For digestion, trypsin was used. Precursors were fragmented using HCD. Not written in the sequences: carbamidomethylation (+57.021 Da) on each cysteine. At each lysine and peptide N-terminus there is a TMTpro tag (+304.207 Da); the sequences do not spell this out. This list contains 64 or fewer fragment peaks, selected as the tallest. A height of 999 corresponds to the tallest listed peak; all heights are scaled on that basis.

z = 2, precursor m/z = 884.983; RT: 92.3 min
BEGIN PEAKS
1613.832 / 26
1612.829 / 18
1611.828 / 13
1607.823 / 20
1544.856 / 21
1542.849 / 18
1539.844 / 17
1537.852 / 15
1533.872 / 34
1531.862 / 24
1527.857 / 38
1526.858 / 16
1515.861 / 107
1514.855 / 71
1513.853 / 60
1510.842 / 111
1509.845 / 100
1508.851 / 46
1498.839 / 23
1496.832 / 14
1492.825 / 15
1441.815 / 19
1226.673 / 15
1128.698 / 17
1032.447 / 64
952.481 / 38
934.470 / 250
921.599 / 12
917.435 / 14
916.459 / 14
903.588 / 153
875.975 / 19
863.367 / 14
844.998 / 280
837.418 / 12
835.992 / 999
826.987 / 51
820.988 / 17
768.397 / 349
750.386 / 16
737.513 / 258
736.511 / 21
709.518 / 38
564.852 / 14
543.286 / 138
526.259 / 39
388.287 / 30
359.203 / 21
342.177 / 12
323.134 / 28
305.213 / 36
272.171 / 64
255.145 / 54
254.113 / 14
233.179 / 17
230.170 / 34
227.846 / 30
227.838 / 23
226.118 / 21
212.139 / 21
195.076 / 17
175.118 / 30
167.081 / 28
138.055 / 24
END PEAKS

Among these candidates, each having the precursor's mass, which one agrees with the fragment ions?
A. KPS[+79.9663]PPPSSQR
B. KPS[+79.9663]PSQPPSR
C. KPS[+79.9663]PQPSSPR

Answer: C (KPS[+79.9663]PQPSSPR). Matched fragment ions of the b and y series: 4 for A, 5 for B and 8 for C.

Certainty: 99%
Fragment assignments:
175.118,y1
226.118,PQ internal
255.145,y2-NH3
272.171,y2
305.213,tag ion
342.177,y3-NH3
359.203,y3
526.259,y5-NH3
543.286,y5
564.852,b5-H3PO4++
709.518,a1
737.513,b1
750.386,y7-H2O
768.397,y7
835.992,prec-H3PO4++
837.418,y8-H3PO4
875.975,prec-H2O++
903.588,b3-H3PO4
934.470,y9-H3PO4
1032.447,y9
1128.698,b5-H3PO4
1226.673,b5